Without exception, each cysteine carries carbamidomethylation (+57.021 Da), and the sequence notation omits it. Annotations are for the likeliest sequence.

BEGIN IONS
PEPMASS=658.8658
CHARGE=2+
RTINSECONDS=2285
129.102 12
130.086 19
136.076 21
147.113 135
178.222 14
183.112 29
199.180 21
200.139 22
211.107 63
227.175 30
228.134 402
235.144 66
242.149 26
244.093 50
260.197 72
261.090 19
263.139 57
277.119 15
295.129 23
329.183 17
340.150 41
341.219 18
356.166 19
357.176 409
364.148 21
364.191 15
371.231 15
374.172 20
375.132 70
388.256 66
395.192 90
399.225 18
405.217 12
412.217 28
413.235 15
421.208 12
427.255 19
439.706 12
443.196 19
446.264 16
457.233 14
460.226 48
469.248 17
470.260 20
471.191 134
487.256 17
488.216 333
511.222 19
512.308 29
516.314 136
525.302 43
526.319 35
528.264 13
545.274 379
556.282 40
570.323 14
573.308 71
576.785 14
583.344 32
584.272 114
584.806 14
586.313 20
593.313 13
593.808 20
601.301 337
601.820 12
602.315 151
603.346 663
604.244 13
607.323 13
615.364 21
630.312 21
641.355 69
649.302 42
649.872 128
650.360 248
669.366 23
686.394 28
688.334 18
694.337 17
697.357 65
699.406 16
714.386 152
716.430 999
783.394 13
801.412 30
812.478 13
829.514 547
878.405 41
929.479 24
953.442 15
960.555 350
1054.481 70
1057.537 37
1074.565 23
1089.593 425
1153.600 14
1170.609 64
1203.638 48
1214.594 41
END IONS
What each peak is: y1 +K = 147.11, y2 +L = 260.20, y3 +Q = 388.26, y4 +Q = 516.31, y5 +S = 603.35, y6 +L = 716.43, y7 +I = 829.51, y8 +M = 960.56, y9 +E = 1089.59, y10 +N = 1203.64, b2 +LN = 228.13, b3 +E = 357.18, b4 +M = 488.22, b5 +I = 601.30, b6 +L = 714.39, b7 +S = 801.41, b8 +Q = 929.48, b9 +Q = 1057.54, b10 +L = 1170.61, y1-H2O = 129.10, y1-NH3 = 130.09, y3-NH3 = 371.23, y5-NH3 = 586.31, y6-NH3 = 699.41, y10-H2O++ = 593.31, y10-NH3++ = 593.81, b2-NH3 = 211.11, b3-NH3 = 340.15, b4-NH3 = 471.19, b5-NH3 = 584.27, b6-NH3 = 697.36, b10-NH3 = 1153.60, a2 = 200.14, a3 = 329.18, a5 = 573.31, a6 = 686.39, IL-CO internal = 199.18, IL internal = 227.18, QL internal = 242.15, NE internal = 244.09, EM internal = 261.09, EMI-H2O internal = 356.17, EMI internal = 374.17, NEM internal = 375.13, EMIL internal = 487.26
Likeliest peptide: LNEMILSQQLK
Certainty: near certain, 99%
Chemical formula: C57H101N15O18S; Monoisotopic mass: 1315.7170 Da; Backbone bonds with an ion: 10 of 10; Precursor neutral mass: 1315.717 Da; Order not fixed by the main ion series: none

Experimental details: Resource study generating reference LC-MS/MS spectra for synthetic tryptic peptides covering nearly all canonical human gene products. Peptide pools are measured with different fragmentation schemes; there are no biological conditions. The sample: run type: standard. Fragmentation used: HCD. Source: synthetic peptides.